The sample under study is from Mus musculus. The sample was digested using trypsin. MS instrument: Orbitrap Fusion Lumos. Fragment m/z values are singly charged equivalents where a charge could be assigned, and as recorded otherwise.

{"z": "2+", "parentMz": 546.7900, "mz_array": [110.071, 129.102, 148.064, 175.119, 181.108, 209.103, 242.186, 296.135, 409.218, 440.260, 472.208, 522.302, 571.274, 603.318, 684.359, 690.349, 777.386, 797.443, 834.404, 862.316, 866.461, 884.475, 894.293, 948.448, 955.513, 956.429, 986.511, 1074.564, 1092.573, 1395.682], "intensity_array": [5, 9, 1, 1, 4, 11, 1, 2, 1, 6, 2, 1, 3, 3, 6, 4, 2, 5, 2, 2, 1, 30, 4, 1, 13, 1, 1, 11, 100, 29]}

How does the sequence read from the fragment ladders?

The precursor is at m/z 546.7900, its charge is 2+, and its neutral mass is 1091.565 Da.

The y ions, taken from the C-terminus, build up from water plus a proton (19.018):
y1 175.119: +156.101 = R
y3 472.208: +297.089 = a gap that may be C(+57.02) + H (this step gives no order)
y4 571.274: +99.066 = V
y5 684.359: +113.085 = L/I
y6 797.443: +113.084 = L/I
y7 884.475: +87.032 = S
y8 955.513: +71.038 = A
Beyond the last y ion, up to the whole peptide (MH+): 137.06 = H

b series, N-terminal end first, starting from the mass of a proton (1.007):
b2 209.103: +208.096 = a gap that may be A + H (this step gives no order)
b3 296.135: +87.032 = S
b4 409.218: +113.083 = L/I
b5 522.302: +113.084 = L/I

Combined: HASLLV[gap 297.089]R. These steps give only the mass of each gap. Leu and Ile weigh the same, so both are written L.

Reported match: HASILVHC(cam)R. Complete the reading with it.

297.089 = HC(cam) (calculated 297.090)
The whole peptide comes to 1091.566 Da, against 1091.565 measured.

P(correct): 99%
Peak annotations:
110.071 → imm(H)
175.119 → y1
181.108 → a2
209.103 → b2
296.135 → b3
409.218 → b4
472.208 → y3
522.302 → b5
571.274 → y4
684.359 → y5
797.443 → y6
866.461 → y7-H2O
884.475 → y7
955.513 → y8
1092.573 → precursor